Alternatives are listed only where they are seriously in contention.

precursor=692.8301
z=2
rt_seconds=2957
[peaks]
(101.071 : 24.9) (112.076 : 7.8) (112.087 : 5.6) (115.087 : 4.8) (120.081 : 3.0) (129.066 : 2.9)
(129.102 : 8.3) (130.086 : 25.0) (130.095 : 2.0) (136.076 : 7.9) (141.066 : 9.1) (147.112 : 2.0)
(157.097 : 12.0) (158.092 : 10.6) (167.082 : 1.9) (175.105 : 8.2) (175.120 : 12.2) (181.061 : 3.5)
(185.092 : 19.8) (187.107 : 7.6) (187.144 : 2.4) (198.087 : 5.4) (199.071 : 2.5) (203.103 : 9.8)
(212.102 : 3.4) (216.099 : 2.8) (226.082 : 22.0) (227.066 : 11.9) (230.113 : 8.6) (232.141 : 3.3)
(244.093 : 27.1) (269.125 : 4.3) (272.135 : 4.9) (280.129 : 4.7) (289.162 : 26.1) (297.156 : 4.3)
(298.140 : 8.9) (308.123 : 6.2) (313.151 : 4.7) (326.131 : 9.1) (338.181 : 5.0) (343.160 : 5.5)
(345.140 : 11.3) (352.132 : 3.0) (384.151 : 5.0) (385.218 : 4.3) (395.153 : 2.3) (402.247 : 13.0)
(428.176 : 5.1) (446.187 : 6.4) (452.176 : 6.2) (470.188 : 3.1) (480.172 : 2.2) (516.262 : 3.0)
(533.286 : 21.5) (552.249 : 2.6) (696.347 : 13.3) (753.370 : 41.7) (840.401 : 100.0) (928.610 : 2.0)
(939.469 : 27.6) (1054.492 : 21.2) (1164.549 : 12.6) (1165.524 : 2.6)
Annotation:
y1+ 175.120
y2+ 232.141
y3+ 289.162
y4+ 402.247
y5+ 533.286
y6+ 696.347
y7+ 753.370
y8+ 840.401
y9+ 939.469
y10+ 1054.492
b2+ 203.103
b4+ 446.187
y1-NH3+ 158.092
y3-NH3+ 272.135
y4-NH3+ 385.218
y5-NH3+ 516.262
y11-H2O+ 1164.549
y11-NH3+ 1165.524
b2-H2O+ 185.092
b3-H2O+ 313.151
b4-H2O+ 428.176
a2+ 175.105
internal VS 187.107
internal TQ-H2O 212.102
internal QD-CO 216.099
internal TQ 230.113
internal QD 244.093
internal SGY 308.123
internal QDV 343.160
internal TQD 345.140
internal GYM 352.132
imm. Q 101.071
imm. R-NH3 112.087
imm. Y 136.076
Sequence: TTQDVSGYMLGGR
Certainty: 0.99
Modified residues: none; Elemental formula: C57H93N17O21S; Monoisotopic mass: 1383.6453 Da; Bond coverage: 11 of 12; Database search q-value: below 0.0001; Measured neutral mass: 1383.646 Da; Order not fixed by the main ion series: none

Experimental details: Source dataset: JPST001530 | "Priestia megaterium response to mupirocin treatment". The sample was obtained from Priestia megaterium NBRC 15308 = ATCC 14581. Sample details: strain: NBRC 15308 (ATCC 14581). Protein cleavage by trypsin. Measurements were performed with Q Exactive as the instrument.